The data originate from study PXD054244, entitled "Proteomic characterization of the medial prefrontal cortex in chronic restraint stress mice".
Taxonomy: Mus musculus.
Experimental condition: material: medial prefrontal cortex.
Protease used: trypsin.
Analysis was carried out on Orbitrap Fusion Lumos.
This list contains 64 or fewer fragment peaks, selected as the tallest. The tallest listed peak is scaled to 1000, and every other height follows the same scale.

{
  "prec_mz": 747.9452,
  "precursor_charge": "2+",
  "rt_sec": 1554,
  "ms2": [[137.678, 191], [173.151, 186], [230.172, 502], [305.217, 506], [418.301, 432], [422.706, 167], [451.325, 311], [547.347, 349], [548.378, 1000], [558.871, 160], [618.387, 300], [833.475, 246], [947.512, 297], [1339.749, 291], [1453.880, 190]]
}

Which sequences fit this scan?
[TMTpro]-LEATNNPK[TMTpro] - 0.99

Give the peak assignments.
451.325	y1
548.378	y2
418.301	b1
547.347	b2
618.387	b3
833.475	b5
947.512	b6
305.217	intact tag

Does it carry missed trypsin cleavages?
Count: 0.

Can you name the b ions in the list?
b1, b2, b3, b5 and b6.

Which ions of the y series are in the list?
y1 and y2.